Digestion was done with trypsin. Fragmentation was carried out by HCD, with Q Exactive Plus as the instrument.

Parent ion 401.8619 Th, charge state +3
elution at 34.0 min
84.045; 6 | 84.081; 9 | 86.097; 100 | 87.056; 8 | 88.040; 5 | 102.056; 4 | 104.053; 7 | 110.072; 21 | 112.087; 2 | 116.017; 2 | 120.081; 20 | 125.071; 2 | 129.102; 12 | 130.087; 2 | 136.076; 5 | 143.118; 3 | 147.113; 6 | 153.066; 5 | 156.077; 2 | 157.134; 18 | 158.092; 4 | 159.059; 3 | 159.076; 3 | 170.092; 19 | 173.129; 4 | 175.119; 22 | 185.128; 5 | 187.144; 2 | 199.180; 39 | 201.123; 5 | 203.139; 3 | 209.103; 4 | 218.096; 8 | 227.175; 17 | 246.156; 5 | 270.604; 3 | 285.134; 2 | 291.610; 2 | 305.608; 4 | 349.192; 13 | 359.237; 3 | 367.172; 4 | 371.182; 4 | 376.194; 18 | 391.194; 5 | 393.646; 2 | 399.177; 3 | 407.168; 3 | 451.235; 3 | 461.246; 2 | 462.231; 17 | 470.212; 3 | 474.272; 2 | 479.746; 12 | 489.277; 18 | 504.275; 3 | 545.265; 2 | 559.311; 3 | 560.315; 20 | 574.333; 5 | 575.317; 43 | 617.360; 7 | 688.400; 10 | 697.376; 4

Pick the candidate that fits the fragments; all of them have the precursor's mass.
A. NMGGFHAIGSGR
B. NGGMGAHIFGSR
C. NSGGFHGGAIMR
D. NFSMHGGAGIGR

Choose A, NMGGFHAIGSGR. The b and y ion matches total 9 for A, 2 for B, 2 for C and 2 for D.

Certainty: 99%
Fragment assignments: 86.097 imm. L/I; 175.119 y(1); 110.072 imm. H; 120.081 imm. F; 560.315 y(6); 376.194 y(4); 157.134 internal AI-CO; 489.277 y(5); 349.192 y(7)²⁺; 479.746 y(10)²⁺; 87.056 a(1); 218.096 a(2); 104.053 imm. M; 185.128 internal AI; 697.376 y(7); 209.103 internal HA; 158.092 y(1)-NH3; 399.177 internal GGFH; 451.235 y(9)²⁺; 112.087 imm. R-NH3; 545.265 y(11)²⁺; 285.134 internal FH